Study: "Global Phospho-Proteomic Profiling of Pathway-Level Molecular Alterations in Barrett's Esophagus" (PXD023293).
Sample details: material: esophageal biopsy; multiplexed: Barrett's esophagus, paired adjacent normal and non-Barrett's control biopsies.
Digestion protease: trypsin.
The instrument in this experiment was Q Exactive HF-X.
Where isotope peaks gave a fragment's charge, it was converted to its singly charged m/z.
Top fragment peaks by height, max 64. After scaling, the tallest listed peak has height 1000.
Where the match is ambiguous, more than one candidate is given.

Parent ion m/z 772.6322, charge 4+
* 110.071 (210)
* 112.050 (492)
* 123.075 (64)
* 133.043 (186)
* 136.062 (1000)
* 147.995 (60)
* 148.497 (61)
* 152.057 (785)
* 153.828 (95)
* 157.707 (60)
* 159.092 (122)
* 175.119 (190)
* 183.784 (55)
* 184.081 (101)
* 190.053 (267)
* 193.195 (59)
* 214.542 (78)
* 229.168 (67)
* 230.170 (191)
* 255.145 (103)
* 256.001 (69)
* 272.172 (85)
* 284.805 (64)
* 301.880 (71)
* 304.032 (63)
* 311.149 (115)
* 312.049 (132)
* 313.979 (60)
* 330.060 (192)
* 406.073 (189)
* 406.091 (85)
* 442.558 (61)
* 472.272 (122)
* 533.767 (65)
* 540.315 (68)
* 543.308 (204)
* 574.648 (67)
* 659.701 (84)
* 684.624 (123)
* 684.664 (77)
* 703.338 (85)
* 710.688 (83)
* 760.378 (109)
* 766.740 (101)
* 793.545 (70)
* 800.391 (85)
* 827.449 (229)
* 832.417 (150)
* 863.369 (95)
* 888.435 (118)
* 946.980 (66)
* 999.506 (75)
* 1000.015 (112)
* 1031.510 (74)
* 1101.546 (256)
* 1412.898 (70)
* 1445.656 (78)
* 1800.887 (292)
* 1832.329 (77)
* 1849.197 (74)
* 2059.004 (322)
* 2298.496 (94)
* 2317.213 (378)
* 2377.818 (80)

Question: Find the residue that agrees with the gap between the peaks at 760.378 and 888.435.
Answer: A difference of 128.057 is observed; it matches glutamine (Q), residue mass 128.059.

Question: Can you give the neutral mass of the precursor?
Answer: The calculation (m/z − 1.00728) × 4 returns 3086.500 Da.

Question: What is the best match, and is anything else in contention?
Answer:
  (tmt)-NQAC(cam)C(cam)VQSEK(tmt)HWAAAQSQC(cam)LPR (99%)

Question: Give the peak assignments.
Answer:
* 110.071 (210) H immonium
* 112.050 (492) ?
* 123.075 (64) ?
* 133.043 (186) C(cam) immonium
* 136.062 (1000) ?
* 147.995 (60) ?
* 148.497 (61) ?
* 152.057 (785) ?
* 153.828 (95) ?
* 157.707 (60) ?
* 159.092 (122) W immonium
* 175.119 (190) y1
* 183.784 (55) ?
* 184.081 (101) ?
* 190.053 (267) ?
* 193.195 (59) ?
* 214.542 (78) ?
* 229.168 (67) ?
* 230.170 (191) whole tag
* 255.145 (103) y2-NH3
* 256.001 (69) ?
* 272.172 (85) y2
* 284.805 (64) ?
* 301.880 (71) ?
* 304.032 (63) ?
* 311.149 (115) ?
* 312.049 (132) ?
* 313.979 (60) ?
* 330.060 (192) ?
* 406.073 (189) ?
* 406.091 (85) ?
* 442.558 (61) ?
* 472.272 (122) b2
* 533.767 (65) ?
* 540.315 (68) ?
* 543.308 (204) b3
* 574.648 (67) ?
* 659.701 (84) ?
* 684.624 (123) ?
* 684.664 (77) ?
* 703.338 (85) b4
* 710.688 (83) ?
* 760.378 (109) y6
* 766.740 (101) ?
* 793.545 (70) ?
* 800.391 (85) ?
* 827.449 (229) ?
* 832.417 (150) b10²⁺
* 863.369 (95) b5
* 888.435 (118) y7
* 946.980 (66) ?
* 999.506 (75) y15²⁺
* 1000.015 (112) y15²⁺ iso1
* 1031.510 (74) ?
* 1101.546 (256) y10
* 1412.898 (70) ?
* 1445.656 (78) ?
* 1800.887 (292) b11
* 1832.329 (77) ?
* 1849.197 (74) ?
* 2059.004 (322) ?
* 2298.496 (94) ?
* 2317.213 (378) ?
* 2377.818 (80) ?